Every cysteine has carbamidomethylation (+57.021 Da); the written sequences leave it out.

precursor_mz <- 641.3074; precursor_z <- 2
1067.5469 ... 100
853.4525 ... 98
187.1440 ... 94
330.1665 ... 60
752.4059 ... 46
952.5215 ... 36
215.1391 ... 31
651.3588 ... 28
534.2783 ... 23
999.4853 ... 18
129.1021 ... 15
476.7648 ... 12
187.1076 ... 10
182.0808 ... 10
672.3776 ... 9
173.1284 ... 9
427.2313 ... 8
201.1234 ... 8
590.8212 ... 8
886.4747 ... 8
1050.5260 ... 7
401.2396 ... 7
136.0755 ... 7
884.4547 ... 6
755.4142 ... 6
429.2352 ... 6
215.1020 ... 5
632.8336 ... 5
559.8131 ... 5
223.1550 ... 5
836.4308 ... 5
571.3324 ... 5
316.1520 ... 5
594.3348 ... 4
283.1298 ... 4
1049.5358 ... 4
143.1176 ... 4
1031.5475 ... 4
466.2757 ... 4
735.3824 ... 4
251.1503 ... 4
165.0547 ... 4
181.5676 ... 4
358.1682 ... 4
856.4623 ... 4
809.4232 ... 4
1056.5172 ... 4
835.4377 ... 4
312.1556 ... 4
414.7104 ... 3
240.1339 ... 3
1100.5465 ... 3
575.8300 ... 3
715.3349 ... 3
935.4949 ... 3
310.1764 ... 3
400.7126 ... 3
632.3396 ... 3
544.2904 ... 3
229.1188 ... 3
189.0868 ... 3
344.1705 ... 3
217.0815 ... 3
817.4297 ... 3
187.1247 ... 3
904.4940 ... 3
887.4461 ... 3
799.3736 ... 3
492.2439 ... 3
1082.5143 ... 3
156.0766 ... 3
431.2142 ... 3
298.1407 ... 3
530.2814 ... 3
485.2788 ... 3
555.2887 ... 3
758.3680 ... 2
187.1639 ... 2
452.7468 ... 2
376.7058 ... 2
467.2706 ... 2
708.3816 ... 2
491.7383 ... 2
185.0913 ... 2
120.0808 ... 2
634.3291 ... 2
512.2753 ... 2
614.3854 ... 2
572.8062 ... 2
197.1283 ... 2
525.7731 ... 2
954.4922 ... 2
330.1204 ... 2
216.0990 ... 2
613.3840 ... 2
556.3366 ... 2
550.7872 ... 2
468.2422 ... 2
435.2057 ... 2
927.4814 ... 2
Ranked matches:
1. SLQRGVNEDTY | 0.80
Labelled peaks: 999.4853 is b9; 182.0808 is y1; 173.1284 is a2; 201.1234 is b2; 136.0755 is imm Y; 884.4547 is b8; 755.4142 is b7; 283.1298 is y2; 856.4623 is a8; 312.1556 is b3-NH3; 1100.5465 is b10; 492.2439 is b9-NH3(2+) isotope; 1082.5143 is b10-H2O; 485.2788 is b4; 467.2706 is b4-H2O; 491.7383 is b9-NH3(2+)

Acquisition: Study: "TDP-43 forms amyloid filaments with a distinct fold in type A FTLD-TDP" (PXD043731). The sample under study is from Homo sapiens. Proteins were subjected to digestion with chymotrypsin. Instrument used: Orbitrap Eclipse. Fragmentation used: HCD.